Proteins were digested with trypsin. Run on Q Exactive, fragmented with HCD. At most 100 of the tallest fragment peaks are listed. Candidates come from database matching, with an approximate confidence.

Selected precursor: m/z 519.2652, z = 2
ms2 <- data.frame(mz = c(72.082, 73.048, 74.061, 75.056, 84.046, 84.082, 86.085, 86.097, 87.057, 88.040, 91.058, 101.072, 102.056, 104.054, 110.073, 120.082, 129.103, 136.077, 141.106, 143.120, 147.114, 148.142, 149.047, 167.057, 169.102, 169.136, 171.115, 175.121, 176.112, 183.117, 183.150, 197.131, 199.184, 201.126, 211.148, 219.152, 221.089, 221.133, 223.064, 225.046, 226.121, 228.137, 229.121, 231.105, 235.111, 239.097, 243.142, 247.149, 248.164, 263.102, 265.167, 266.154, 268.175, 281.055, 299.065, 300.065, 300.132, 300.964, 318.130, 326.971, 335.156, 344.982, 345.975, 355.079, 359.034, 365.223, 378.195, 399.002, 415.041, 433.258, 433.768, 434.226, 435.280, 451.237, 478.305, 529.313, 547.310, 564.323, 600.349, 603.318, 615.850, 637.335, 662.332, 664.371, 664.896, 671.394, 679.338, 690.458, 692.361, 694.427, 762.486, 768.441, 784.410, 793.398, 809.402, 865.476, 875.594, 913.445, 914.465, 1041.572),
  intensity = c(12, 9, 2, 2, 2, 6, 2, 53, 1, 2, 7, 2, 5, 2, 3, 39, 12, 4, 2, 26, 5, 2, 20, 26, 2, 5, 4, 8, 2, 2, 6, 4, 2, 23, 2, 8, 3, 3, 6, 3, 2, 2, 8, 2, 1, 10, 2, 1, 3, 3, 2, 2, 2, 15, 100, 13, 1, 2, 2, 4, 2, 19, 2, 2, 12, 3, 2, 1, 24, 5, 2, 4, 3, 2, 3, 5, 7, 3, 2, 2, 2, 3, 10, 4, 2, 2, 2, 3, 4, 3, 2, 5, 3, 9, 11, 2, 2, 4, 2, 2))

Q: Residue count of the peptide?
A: 8 residues.

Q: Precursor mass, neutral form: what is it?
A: 1036.516 Da, i.e. (m/z − 1.00728) × 2.

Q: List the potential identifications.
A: DLFDLVC[Carbamidomethyl]R, 0.98

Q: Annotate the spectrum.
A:
175.121 y(1)
335.156 y(2)
434.226 y(3)
547.310 y(4)
662.332 y(5)
809.402 y(6)
229.121 b(2)
318.130 y(2)-NH3
88.040 a(1)
201.126 a(2)
72.082 imm V
86.097 imm L/I
120.082 imm F
Probable second peptide in the scan: VPPAVIIPPAAPLSGR (3+, m/z 518.99): b(2) 197.131, b(4) 365.223, y(5) 529.313, y(7) 671.394, y(8) 768.441